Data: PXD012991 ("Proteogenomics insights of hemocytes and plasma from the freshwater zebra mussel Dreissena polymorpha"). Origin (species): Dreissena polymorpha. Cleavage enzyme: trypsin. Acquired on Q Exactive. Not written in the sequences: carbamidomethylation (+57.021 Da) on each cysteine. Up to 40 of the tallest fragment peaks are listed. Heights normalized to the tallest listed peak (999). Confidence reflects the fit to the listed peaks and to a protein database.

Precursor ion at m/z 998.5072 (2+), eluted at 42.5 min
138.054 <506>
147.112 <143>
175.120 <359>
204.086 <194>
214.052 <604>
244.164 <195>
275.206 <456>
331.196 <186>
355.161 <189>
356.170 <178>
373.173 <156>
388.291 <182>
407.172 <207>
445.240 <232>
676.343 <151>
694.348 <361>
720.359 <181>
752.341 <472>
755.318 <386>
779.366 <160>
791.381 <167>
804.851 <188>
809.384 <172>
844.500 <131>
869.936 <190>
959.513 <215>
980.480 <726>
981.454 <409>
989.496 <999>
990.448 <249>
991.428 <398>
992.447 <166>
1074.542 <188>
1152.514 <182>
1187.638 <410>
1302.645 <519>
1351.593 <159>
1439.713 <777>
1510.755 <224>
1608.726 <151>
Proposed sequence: EKDLAHDLDDAQQELKK, 99%
Formula: C84H138N24O32
Precursor error: +4.5 ppm
Intensity explained: 54%
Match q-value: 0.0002
From protein: Endoplasmic reticulum transmembrane protein (DPMN_005092, A0A9D4MSU0)
Observed mass: 1995.000 Da
Ion assignments: p-H2O(2+) = 989.496, y(12) = 1439.713, y(11) = 1302.645, y(2) = 275.206, y(10) = 1187.638, b(6) = 694.348, y(13) = 1510.755, y(8) = 959.513, y(15)(2+) = 869.936, b(3)-H2O = 355.161, b(14)(2+) = 804.851, y(9) = 1074.542, b(10) = 1152.514, y(3) = 388.291, y(12)(2+) = 720.359, b(7) = 809.384, b(7)-H2O = 791.381, b(12) = 1351.593, b(3) = 373.173, b(14) = 1608.726, b(6)-H2O = 676.343, y(1) = 147.112, y(7) = 844.500